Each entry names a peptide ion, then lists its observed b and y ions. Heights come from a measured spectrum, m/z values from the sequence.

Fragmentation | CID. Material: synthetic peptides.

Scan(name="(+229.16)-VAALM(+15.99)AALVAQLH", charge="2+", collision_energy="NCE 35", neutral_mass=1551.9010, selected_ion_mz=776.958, mz=[269.1608,329.2386,376.2267,397.2194,400.2757,468.2565,471.3128,485.2629,541.8050,567.3250,577.3235,584.3969,612.8421,680.4090,731.4323,751.4461,802.4694,822.4832,873.5065,969.5186,986.5906,1082.6027,1085.6591,1153.6398,1156.6962,1224.6769,1284.7548,1397.8387], relInt=[250,428,18,89,143,357,196,18,36,196,18,285,54,178,339,161,143,71,589,89,714,71,803,54,428,642,446,999], label=["y2","b1","y7++","y3","b2","y4","b3","y9++","y10++","y5","y11++","b4","y12++","y6","b5","y7","b6","y8","b7","y9","b8","y10","b9","y11","b10","y12","b11","b12"])

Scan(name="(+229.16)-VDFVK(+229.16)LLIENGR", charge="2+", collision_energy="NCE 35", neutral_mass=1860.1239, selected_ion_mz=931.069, mz=[329.2386,346.1833,444.2656,475.2259,580.8758,586.3716,588.3100,591.3340,635.9059,637.4178,690.4024,693.9599,701.3940,709.4401,758.4812,766.9536,814.4781,815.5026,844.0134,1047.6603,1160.7444,1171.7361,1270.8044,1273.8284,1386.9125,1417.8728,1515.9551,1532.8998,1629.9980,1687.0194], relInt=[43,163,304,33,43,33,54,76,43,76,98,109,76,999,206,87,76,228,76,119,98,65,22,163,250,152,413,119,174,22], label=["b1","y3","b2","y4","b6++","y8++","y5","b3","y9++","b7++","b4","b8++","y6","y10++","b9++","y11++","y7","b10++","b11++","b5","b6","y8","y9","b7","b8","y10","b9","y11","b10","b11"])

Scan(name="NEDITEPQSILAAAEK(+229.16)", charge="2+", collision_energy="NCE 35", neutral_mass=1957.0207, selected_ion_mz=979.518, mz=[359.1198,376.2757,472.2038,505.3183,573.2515,576.3555,628.8742,647.3926,702.2941,718.4297,743.9194,799.3469,800.4614,831.5137,857.9749,922.4962,927.4054,944.5978,1014.4374,1031.6299,1127.5215,1159.6884,1240.6056,1256.7412,1311.6427,1382.6798,1385.7838,1453.7169,1486.8314,1582.7595,1599.9155], relInt=[45,257,45,76,30,121,15,151,121,197,30,30,15,227,30,30,45,61,30,76,61,15,76,999,45,61,121,76,136,257,15], label=["b3","y1","b4","y2","b5","y3","y10++","y4","b6","y5","y12++","b7","y13++","y6","y14++","y15++","b8","y7","b9","y8","b10","y9","b11","y10","b12","b13","y11","b14","y12","b15","y13"])

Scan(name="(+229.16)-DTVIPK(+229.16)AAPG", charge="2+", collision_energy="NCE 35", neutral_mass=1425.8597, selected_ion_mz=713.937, mz=[345.1971,446.2448,545.3132,556.8576,592.3762,627.8947,658.3973,676.4211,769.4769,882.5610,981.6295,1082.6771,1254.7822], relInt=[40,30,110,100,290,999,200,50,230,60,20,40,20], label=["b1","b2","b3","b6++","b7++","b8++","b4","b9++","y6","y7","y8","y9","b8"])

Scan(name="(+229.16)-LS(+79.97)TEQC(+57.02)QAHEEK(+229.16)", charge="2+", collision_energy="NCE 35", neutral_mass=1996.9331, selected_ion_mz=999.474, mz=[343.2543,376.2757,505.3183,510.2526,565.7767,611.3003,629.8060,634.3609,682.7970,740.3429,744.8511,747.3183,771.4199,811.8396,828.3503,842.4570,868.4015,970.5155,1028.4321,1130.5461,1156.4907,1227.5278,1258.6047,1364.5868,1387.6473,1488.6951,1493.6293,1622.6719,1655.6934], relInt=[120,460,519,50,20,10,70,390,30,250,50,30,759,999,160,350,220,320,40,440,130,130,270,120,200,280,180,70,40], label=["b1","y1","y2","b2","y7++","b3","y8++","y3","b9++","b4","y10++","b10++","y4","b11++","y11++","y5","b5","y6","b6","y7","b7","b8","y8","b9","y9","y10","b10","b11","y11"])